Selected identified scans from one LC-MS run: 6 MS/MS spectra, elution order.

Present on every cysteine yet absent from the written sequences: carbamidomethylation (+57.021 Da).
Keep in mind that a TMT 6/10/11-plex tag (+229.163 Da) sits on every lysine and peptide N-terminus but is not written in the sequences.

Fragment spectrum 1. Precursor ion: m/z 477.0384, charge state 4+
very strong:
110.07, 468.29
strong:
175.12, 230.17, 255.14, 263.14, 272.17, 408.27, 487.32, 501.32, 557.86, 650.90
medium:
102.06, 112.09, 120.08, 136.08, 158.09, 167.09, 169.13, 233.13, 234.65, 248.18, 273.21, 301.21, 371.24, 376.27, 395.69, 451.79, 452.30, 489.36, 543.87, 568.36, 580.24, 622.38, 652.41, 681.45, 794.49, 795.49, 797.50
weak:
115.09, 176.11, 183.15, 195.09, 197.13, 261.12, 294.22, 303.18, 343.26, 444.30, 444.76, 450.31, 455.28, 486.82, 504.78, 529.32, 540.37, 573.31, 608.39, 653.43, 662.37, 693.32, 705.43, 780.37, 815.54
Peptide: KIDSVLEGHPVPR (prob. 0.99)
Elemental formula: C80[13C]8H147N21[15N]2O23 | Theoretical neutral mass: 1904.1249 Da | Error: -0.2 ppm | Matched intensity: 64%
Annotated peaks: y1 175.12, y2 272.17, y3 371.24, y4 468.29, y4^2+ 234.65, y5^2+ 303.18, y6 662.37, b1^2+ 294.22, b3 815.54, b3^2+ 408.27, b4^2+ 451.79, b5^2+ 501.32, b6^2+ 557.86, b7^2+ 622.38, b8^2+ 650.90, y1-NH3 158.09, y2-NH3 255.14, int(GH-CO) 167.09, int(PV-CO) 169.13, int(GH) 195.09, int(PV) 197.13, imm. E 102.06, imm. H 110.07, imm. R-NH3 112.09, tag ion 230.17

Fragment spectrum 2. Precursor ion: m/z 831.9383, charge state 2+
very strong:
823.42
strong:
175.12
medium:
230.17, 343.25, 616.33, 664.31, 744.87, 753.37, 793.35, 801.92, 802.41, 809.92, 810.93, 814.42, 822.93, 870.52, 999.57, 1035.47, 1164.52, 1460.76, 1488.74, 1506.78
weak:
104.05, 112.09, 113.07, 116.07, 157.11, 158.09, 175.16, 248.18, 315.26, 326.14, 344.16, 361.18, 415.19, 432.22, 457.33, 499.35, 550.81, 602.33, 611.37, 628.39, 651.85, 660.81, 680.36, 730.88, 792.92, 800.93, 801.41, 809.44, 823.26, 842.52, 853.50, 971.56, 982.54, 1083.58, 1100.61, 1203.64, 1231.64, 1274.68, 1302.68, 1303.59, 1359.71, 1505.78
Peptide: IRELEETMAGER (prob. 0.99)
Elemental formula: C66[13C]4H120N19[15N]O24S | Theoretical neutral mass: 1661.8610 Da | Error: +0.7 ppm | Matched intensity: 69%
Annotated peaks: y1 175.12, y3 361.18, y4 432.22, y6 664.31, y7 793.35, y9 1035.47, y10 1164.52, y11^2+ 660.81, b1 343.25, b2 499.35, b3 628.39, b5 870.52, b6 999.57, b7 1100.61, b7^2+ 550.81, b8 1231.64, b8^2+ 616.33, b9 1302.68, b9^2+ 651.85, b10 1359.71, b10^2+ 680.36, b11^2+ 744.87, y1-H2O 157.11, y1-NH3 158.09, y3-NH3 344.16, y4-NH3 415.19, y11-NH3 1303.59, b3-NH3 611.37, b5-NH3 853.50, b6-NH3 982.54, b7-NH3 1083.58, a1 315.26, precursor-H2O^2+ 822.93, precursor-NH3^2+ 823.42, imm. M 104.05, imm. R-NH3 112.09, tag ion 230.17

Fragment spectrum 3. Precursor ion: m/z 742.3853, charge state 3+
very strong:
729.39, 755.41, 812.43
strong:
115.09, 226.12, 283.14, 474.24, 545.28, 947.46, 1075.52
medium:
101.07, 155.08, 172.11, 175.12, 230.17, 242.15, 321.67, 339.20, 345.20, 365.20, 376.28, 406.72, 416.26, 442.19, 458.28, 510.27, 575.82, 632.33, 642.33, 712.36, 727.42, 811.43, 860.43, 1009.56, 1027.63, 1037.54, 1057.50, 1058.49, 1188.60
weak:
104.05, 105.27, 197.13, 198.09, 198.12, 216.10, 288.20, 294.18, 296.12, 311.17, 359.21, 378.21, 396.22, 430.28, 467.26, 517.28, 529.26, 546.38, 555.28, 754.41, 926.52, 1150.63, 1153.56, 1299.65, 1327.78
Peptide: EDAPLGPQLQSMPSEQIR (prob. 0.99)
Elemental formula: C92[13C]4H158N25[15N]O32S | Theoretical neutral mass: 2224.1361 Da | Error: -0.9 ppm | Matched intensity: 82%
Annotated peaks: y1 175.12, y2 288.20, y3 416.26, y5 632.33, y6 729.39, y6^2+ 365.20, y7 860.43, y8 947.46, y9 1075.52, y10 1188.60, b1 359.21, b2 474.24, b3 545.28, b4 642.33, b5 755.41, b6 812.43, b8 1037.54, b9 1150.63, y6-NH3 712.36, y9-H2O 1057.50, y9-NH3 1058.49, y9-H2O^2+ 529.26, a3 517.28, a5 727.42, int(GP) 155.08, int(QS-H2O) 198.09, int(PQ-CO) 198.12, int(QS) 216.10, int(PQ) 226.12, int(QL) 242.15, int(GPQ) 283.14, int(PQL) 339.20, int(LGPQ) 396.22, int(PSEQ) 442.19, int(PQLQ) 467.26, int(PSEQI) 555.28, imm. Q 101.07, imm. M 104.05, tag ion 230.17

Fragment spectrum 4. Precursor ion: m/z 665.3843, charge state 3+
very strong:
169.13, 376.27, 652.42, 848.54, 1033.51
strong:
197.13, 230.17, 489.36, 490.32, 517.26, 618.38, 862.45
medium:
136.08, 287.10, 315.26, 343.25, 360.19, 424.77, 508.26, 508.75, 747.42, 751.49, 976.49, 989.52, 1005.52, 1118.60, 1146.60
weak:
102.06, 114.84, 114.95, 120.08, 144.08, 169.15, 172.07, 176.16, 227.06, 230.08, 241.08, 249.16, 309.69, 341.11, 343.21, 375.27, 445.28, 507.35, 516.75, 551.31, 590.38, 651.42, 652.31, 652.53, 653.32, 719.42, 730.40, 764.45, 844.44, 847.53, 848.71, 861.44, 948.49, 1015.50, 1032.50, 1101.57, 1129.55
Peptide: LFQEDNGLPVYLK (prob. 0.99)
Elemental formula: C88[13C]8H150N18[15N]2O25 | Theoretical neutral mass: 1993.1290 Da | Error: +1.0 ppm | Matched intensity: 85%
Annotated peaks: y1 376.27, y2 489.36, y3 652.42, y4 751.49, y5 848.54, y5^2+ 424.77, b1 343.25, b2 490.32, b3 618.38, b4 747.42, b5 862.45, b6 976.49, b7 1033.51, b8 1146.60, b4-NH3 730.40, b5-H2O 844.44, b7-H2O 1015.50, a1 315.26, a3 590.38, a7 1005.52, a8 1118.60, int(NG-CO) 144.08, int(PV-CO) 169.13, int(NG) 172.07, int(PV) 197.13, int(DN) 230.08, int(DNG) 287.10, int(PVY) 360.19, imm. E 102.06, imm. F 120.08, imm. Y 136.08, tag ion 230.17

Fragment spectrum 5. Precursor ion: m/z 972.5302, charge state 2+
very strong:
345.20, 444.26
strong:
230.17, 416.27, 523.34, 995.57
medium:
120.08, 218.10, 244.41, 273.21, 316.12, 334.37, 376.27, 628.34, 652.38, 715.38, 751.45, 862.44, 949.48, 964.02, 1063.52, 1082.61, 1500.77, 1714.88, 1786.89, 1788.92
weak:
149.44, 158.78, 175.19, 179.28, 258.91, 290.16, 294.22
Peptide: DVPSSFSPFVEFK (prob. 0.99)
Elemental formula: C87[13C]8H140N16[15N]2O25 | Theoretical neutral mass: 1943.0446 Da | Error: +0.6 ppm | Matched intensity: 83%
Annotated peaks: y1 376.27, y2 523.34, y3 652.38, y4 751.45, y6 995.57, y7 1082.61, y11 1500.77, b1 345.20, b2 444.26, b4 628.34, b5 715.38, b6 862.44, b7 949.48, a2 416.27, precursor-NH3^2+ 964.02, imm. F 120.08, tag ion 230.17

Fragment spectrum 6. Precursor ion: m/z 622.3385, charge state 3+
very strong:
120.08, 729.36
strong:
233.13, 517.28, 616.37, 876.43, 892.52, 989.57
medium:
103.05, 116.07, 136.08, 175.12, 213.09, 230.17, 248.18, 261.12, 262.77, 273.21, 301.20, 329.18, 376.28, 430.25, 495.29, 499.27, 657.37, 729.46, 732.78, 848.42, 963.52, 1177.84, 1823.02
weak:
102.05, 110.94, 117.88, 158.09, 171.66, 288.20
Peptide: AESPDFPYLNTLLR (prob. 0.99)
Elemental formula: C83[13C]4H134N19[15N]O25 | Theoretical neutral mass: 1863.9934 Da | Error: +0.2 ppm | Matched intensity: 87%
Annotated peaks: y1 175.12, y2 288.20, y5 616.37, y6 729.46, y7 892.52, y8 989.57, y8^2+ 495.29, b1 301.20, b2 430.25, b3 517.28, b5 729.36, b6 876.43, y1-NH3 158.09, b3-H2O 499.27, a1 273.21, int(PD) 213.09, int(PY-CO) 233.13, int(PY) 261.12, int(LNT) 329.18, imm. E 102.05, imm. F 120.08, imm. Y 136.08, tag ion 230.17

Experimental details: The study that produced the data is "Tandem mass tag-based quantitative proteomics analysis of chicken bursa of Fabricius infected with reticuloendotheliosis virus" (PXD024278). The sample derives from Gallus gallus. Recorded for this sample: strain: specific-pathogen-free chicken; material: bursa of Fabricius; fraction: 5. Digested with trypsin. Acquired on Q Exactive Plus with HCD.